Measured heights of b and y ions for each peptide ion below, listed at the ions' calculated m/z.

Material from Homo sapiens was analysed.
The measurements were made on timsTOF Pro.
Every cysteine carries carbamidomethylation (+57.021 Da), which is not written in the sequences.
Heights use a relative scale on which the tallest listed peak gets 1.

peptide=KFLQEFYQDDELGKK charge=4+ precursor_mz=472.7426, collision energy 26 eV
259.16  0.40 <b(4)(2+)>
332.23  0.52 <y(3)>
389.25  0.87 <b(3)>
445.31  0.52 <y(4)>
466.74  1.00 <y(8)(2+)>
517.31  0.48 <b(4)>
548.27  0.79 <y(9)(2+)>
574.36  0.79 <y(5)>
646.36  0.28 <b(5)>
689.38  0.72 <y(6)>
793.42  0.54 <b(6)>
804.41  0.13 <y(7)>
932.47  0.24 <y(8)>

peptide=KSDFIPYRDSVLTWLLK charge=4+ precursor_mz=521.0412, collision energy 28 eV
331.16  1.00 <b(3)>
373.28  0.65 <y(3)>
478.23  0.09 <b(4)>
559.36  0.68 <y(4)>
591.31  0.52 <b(5)>
605.30  0.09 <b(10)(2+)>
654.83  0.88 <b(11)(2+)>
660.41  0.40 <y(5)>
688.37  0.98 <b(6)>
711.37  0.76 <b(12)(2+)>
745.92  0.98 <y(12)(2+)>
761.90  0.77 <b(13)(2+)>
773.49  0.75 <y(6)>
933.51  0.65 <y(15)(2+)>
1122.56  0.25 <b(9)>

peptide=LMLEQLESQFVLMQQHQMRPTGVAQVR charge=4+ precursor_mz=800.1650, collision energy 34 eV
245.13  1.00 <b(2)>
358.22  0.53 <b(3)>
473.28  0.51 <y(4)>
487.26  0.25 <b(4)>
557.81  0.62 <y(10)(2+)>
572.35  0.33 <y(5)>
615.32  0.64 <b(5)>
621.84  0.39 <y(11)(2+)>
690.37  0.42 <y(12)(2+)>
728.40  0.27 <b(6)>
730.42  0.29 <y(7)>
754.40  0.42 <y(13)(2+)>
818.43  0.42 <y(14)(2+)>
827.47  0.29 <y(8)>
857.44  0.13 <b(7)>
883.95  0.39 <y(15)(2+)>
940.49  0.89 <y(16)(2+)>
944.48  0.21 <b(8)>
990.02  0.31 <y(17)(2+)>
1171.10  0.23 <y(20)(2+)>
1219.60  0.24 <b(10)>
1235.63  0.47 <y(21)(2+)>

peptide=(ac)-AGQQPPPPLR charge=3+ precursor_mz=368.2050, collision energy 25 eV
288.20  0.30 <y(2)>
385.26  0.65 <y(3)>
427.19  0.50 <b(4)>
482.31  1.00 <y(4)>
579.36  0.62 <y(5)>
676.41  0.41 <y(6)>

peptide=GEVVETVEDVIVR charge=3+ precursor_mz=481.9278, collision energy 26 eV
274.19  0.34 <y(2)>
385.21  0.35 <b(4)>
387.27  0.62 <y(3)>
486.34  0.32 <y(4)>
514.25  0.34 <b(5)>
601.37  0.39 <y(5)>
615.30  0.13 <b(6)>
730.41  1.00 <y(6)>
829.48  0.18 <y(7)>
930.53  0.16 <y(8)>

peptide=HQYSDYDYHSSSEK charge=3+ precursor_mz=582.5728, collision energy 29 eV
266.12  0.50 <b(2)>
337.66  0.62 <y(6)(2+)>
419.19  0.46 <y(7)(2+)>
429.19  0.31 <b(3)>
450.22  0.44 <y(4)>
516.22  0.40 <b(4)>
537.25  0.95 <y(5)>
558.24  1.00 <y(9)(2+)>
605.23  0.23 <b(9)(2+)>
631.25  0.52 <b(5)>
659.27  0.39 <y(11)(2+)>
674.31  0.27 <y(6)>
692.27  0.26 <b(11)(2+)>
735.78  0.34 <b(12)(2+)>
740.80  0.49 <y(12)(2+)>
794.31  0.32 <b(6)>
837.37  0.10 <y(7)>
909.34  0.23 <b(7)>
952.40  0.23 <y(8)>
1072.40  0.29 <b(8)>
1115.46  0.24 <y(9)>

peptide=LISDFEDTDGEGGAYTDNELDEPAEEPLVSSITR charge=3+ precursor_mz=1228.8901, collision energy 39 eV
276.17  0.70 <y(2)>
314.21  0.30 <b(3)>
389.25  0.32 <y(3)>
429.23  0.29 <b(4)>
436.76  0.33 <y(8)(2+)>
476.28  0.23 <y(4)>
501.28  0.13 <y(9)(2+)>
563.31  0.58 <y(5)>
576.30  0.19 <b(5)>
649.85  1.00 <y(12)(2+)>
662.38  0.42 <y(6)>
705.35  0.28 <b(6)>
714.37  0.44 <y(13)(2+)>
771.89  0.25 <y(14)(2+)>
775.47  0.11 <y(7)>
820.37  0.29 <b(7)>
828.43  0.27 <y(15)(2+)>
872.52  0.58 <y(8)>
892.95  0.36 <y(16)(2+)>
921.42  0.14 <b(8)>
949.97  0.39 <y(17)(2+)>
1001.56  0.15 <y(9)>
1036.45  0.14 <b(9)>
1058.01  0.20 <y(19)(2+)>
1093.47  0.29 <b(10)>
1130.61  0.12 <y(10)>
1139.54  0.58 <y(20)(2+)>
1175.06  0.25 <y(21)(2+)>
1201.64  0.10 <y(11)>
1222.51  0.23 <b(11)>
1232.08  0.24 <y(23)(2+)>
1298.70  0.14 <y(12)>
1336.55  0.42 <b(13)>
1382.63  0.10 <y(26)(2+)>
1407.59  0.15 <b(14)>
1570.65  0.20 <b(15)>

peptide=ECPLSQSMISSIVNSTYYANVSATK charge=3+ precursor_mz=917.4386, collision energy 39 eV
406.23  1.00 <y(4)>
619.34  0.47 <y(6)>
709.35  0.85 <y(13)(2+)>
715.31  0.53 <b(6)>
802.34  0.66 <b(7)>
853.44  0.51 <y(8)>
933.38  0.22 <b(8)>
1016.50  0.71 <y(9)>
1018.50  0.64 <y(19)(2+)>
1117.55  0.46 <y(10)>
1204.58  0.28 <y(11)>
1220.53  0.26 <b(11)>
1318.63  0.71 <y(12)>
1333.61  0.34 <b(12)>

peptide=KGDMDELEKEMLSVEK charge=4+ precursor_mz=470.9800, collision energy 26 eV
375.22  0.53 <y(3)>
432.19  1.00 <b(4)>
462.26  0.80 <y(4)>
546.78  0.64 <y(9)(2+)>
547.22  0.48 <b(5)>
575.34  0.59 <y(5)>
603.33  0.72 <y(10)(2+)>
653.79  0.63 <b(11)(2+)>
676.26  0.44 <b(6)>
725.36  0.39 <y(12)(2+)>
835.42  0.85 <y(7)>
918.39  0.34 <b(8)>

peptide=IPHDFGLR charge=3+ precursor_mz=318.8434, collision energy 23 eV
288.20  0.65 <y(2)>
345.22  0.78 <y(3)>
372.69  0.79 <y(6)(2+)>
492.29  0.44 <y(4)>
607.32  1.00 <y(5)>
744.38  0.64 <y(6)>

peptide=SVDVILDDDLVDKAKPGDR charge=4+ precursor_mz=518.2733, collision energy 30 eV
302.13  0.66 <b(3)>
347.17  0.26 <y(3)>
401.20  0.06 <b(4)>
444.22  1.00 <y(4)>
514.29  0.29 <b(5)>
549.82  0.47 <y(10)(2+)>
572.32  0.31 <y(5)>
643.35  0.34 <y(6)>
664.84  0.42 <y(12)(2+)>
722.36  0.44 <y(13)(2+)>
771.45  0.42 <y(7)>
778.90  0.50 <y(14)(2+)>
886.47  0.71 <y(8)>
985.54  0.35 <y(9)>

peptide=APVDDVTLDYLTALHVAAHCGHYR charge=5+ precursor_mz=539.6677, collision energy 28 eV
268.17  0.27 <b(3)>
338.18  0.30 <y(2)>
415.18  0.66 <y(6)(2+)>
498.22  0.64 <b(5)>
532.26  0.12 <y(4)>
535.75  0.51 <y(9)(2+)>
597.29  0.29 <b(6)>
604.28  0.30 <y(10)(2+)>
660.82  1.00 <y(11)(2+)>
692.29  0.34 <y(5)>
698.34  0.53 <b(7)>
746.86  0.58 <y(13)(2+)>
803.41  0.65 <y(14)(2+)>
829.35  0.54 <y(6)>
926.45  0.31 <b(9)>
1070.49  0.12 <y(9)>

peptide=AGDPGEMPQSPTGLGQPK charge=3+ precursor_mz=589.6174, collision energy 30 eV
244.09  0.34 <b(3)>
244.17  0.42 <y(2)>
398.17  0.20 <b(5)>
399.23  1.00 <y(8)(2+)>
429.25  0.21 <y(4)>
442.75  0.49 <y(9)(2+)>
527.21  0.37 <b(6)>
542.33  0.39 <y(5)>
555.30  0.45 <y(11)(2+)>
599.35  0.69 <y(6)>
620.82  0.29 <y(12)(2+)>
658.25  0.66 <b(7)>
700.40  0.65 <y(7)>
762.38  0.30 <y(15)(2+)>
797.45  0.39 <y(8)>
883.36  0.61 <b(9)>
884.48  0.26 <y(9)>
970.39  0.21 <b(10)>
1109.59  0.24 <y(11)>

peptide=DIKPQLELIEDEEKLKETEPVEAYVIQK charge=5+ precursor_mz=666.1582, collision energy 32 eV
325.70  0.80 <y(5)(2+)>
388.26  0.44 <y(3)>
412.73  0.55 <b(7)(2+)>
454.27  0.47 <b(4)>
487.32  0.40 <y(4)>
523.80  0.58 <y(9)(2+)>
582.32  0.97 <b(5)>
588.32  0.84 <y(10)(2+)>
650.39  1.00 <y(5)>
695.41  0.38 <b(6)>
712.37  0.72 <b(12)(2+)>
721.42  0.57 <y(6)>
767.41  0.53 <y(13)(2+)>
823.95  0.06 <y(14)(2+)>
824.45  0.38 <b(7)>
850.47  0.38 <y(7)>
937.54  0.66 <b(8)>
949.54  0.28 <y(8)>
1046.59  0.41 <y(9)>
1139.08  0.32 <y(19)(2+)>
1175.63  0.12 <y(10)>